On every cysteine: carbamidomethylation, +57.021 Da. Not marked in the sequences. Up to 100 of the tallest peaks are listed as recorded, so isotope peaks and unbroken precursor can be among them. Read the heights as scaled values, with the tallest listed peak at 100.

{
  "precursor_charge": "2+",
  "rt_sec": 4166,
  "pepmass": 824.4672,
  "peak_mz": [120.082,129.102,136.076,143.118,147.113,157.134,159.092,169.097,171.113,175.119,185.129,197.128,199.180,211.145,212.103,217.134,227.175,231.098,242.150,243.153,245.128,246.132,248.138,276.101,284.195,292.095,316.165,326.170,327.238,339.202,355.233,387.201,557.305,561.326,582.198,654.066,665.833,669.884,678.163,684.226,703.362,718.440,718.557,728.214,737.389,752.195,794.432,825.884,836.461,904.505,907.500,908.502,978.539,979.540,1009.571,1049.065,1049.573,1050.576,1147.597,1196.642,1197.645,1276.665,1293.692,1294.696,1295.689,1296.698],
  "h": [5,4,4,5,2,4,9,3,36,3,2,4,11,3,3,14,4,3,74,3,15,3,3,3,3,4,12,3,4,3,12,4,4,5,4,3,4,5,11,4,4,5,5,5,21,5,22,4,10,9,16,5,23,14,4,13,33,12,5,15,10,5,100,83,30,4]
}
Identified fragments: 175.119 = y(1) +R, 737.389 = y(6), 836.461 = y(7) +V, 907.500 = y(8) +A, 978.539 = y(9) +A, 1049.573 = y(10) +A, 1196.642 = y(11) +F, 1293.692 = y(12) +P, 171.113 = b(2) +VA, 242.150 = b(3) +A, 355.233 = b(4) +L, 1276.665 = y(12)-NH3, 143.118 = a(2), 327.238 = a(4), 157.134 = internal AL-CO, 185.129 = internal AL, 211.145 = internal LP, 217.134 = internal PF-CO, 245.128 = internal PF, 316.165 = internal PFA, 387.201 = internal PFAA, 557.305 = internal PFAAAV, 120.082 = immonium F, 243.153 = b(3) M+1, 246.132 = internal PF M+1, 908.502 = y(8) M+1, 979.540 = y(9) M+1, 1050.576 = y(10) M+1, 1197.645 = y(11) M+1, 1294.696 = y(12) M+1, 1295.689 = y(12) M+2, 1296.698 = y(12) M+3
Leading candidate: VAALPFAAAVFTNLSR
Confidence: 99%
Mass error: +3.3 ppm
Bonds covered: 10 of 15
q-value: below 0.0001
Order taken from the database: V1-A2, F11-S15

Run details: The sample was digested using trypsin. Instrument: Q Exactive HF; fragmentation: HCD.